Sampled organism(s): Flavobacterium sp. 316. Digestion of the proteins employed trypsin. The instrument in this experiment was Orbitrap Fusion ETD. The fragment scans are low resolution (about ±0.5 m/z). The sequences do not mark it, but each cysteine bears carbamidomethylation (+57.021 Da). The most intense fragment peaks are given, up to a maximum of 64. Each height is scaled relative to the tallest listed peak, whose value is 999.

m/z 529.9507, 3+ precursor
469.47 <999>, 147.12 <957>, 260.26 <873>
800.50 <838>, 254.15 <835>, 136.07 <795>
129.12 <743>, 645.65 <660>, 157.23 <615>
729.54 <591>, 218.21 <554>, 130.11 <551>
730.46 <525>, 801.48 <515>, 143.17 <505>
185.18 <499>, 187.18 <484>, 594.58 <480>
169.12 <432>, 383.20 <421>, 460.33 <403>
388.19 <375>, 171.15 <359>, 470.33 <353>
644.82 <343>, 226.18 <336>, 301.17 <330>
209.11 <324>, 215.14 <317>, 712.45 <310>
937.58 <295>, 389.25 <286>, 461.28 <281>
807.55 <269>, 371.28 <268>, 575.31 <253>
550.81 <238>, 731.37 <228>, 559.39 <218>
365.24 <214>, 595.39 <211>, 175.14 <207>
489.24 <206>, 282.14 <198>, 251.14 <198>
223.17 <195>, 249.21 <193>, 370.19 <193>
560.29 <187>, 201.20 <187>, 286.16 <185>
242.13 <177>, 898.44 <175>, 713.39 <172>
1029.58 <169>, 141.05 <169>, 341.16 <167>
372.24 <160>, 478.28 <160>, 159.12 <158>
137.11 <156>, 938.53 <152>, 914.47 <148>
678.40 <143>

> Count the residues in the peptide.
A total of 15 residues.

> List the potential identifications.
{"EGITSYHAGLVAELK": "almost certain, 99%"}

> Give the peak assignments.
469.47 [y9^2]; 147.12 [y1]; 260.26 [y2]; 800.50 [y8]; 136.07 [Y immonium]; 129.12 [y1-H2O]; 729.54 [y7]; 801.48 [y8 isotope]; 187.18 [b2]; 594.58 [y11^2]; 169.12 [b2-H2O]; 383.20 [b4-H2O]; 460.33 [y4]; 644.82 [y12^2]; 937.58 [y9]; 389.25 [y3]; 371.28 [y3-H2O]; 550.81 [y10^2]; 559.39 [y5]; 365.24 [y7^2]; 282.14 [b3-H2O]; 201.20 [b4^2]; 898.44 [b9-H2O]; 1029.58 [b10]; 159.12 [a2]; 938.53 [y9 isotope]